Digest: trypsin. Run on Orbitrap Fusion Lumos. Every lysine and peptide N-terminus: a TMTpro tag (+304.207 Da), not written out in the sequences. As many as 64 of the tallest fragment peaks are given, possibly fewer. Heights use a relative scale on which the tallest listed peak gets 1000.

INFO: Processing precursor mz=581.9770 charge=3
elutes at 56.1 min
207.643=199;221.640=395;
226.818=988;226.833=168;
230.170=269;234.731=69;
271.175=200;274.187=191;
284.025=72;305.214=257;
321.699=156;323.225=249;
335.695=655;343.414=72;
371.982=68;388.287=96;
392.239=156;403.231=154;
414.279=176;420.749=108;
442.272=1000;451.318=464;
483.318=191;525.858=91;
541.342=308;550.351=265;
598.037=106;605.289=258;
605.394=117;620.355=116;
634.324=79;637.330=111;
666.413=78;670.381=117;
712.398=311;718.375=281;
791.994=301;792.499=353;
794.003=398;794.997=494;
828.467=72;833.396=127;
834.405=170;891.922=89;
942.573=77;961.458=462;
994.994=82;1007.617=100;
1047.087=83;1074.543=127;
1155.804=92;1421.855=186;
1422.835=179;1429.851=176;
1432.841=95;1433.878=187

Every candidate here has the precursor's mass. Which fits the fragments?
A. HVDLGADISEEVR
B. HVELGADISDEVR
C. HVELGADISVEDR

Option B: HVELGADISDEVR. Matches among the b and y ions: 6 for A, 15 for B and 13 for C.

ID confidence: 99%
What each peak is: 221.64 = b(1)^2, 271.18 = b(2)^2, 274.19 = y(2), 305.21 = tag ion, 335.70 = b(3)^2, 392.24 = b(4)^2, 403.23 = y(3), 414.28 = a(1), 420.75 = b(5)^2, 442.27 = b(1), 541.34 = b(2), 605.29 = y(5), 670.38 = b(3), 718.38 = y(6), 833.40 = y(7), 961.46 = y(9), 1074.54 = y(10)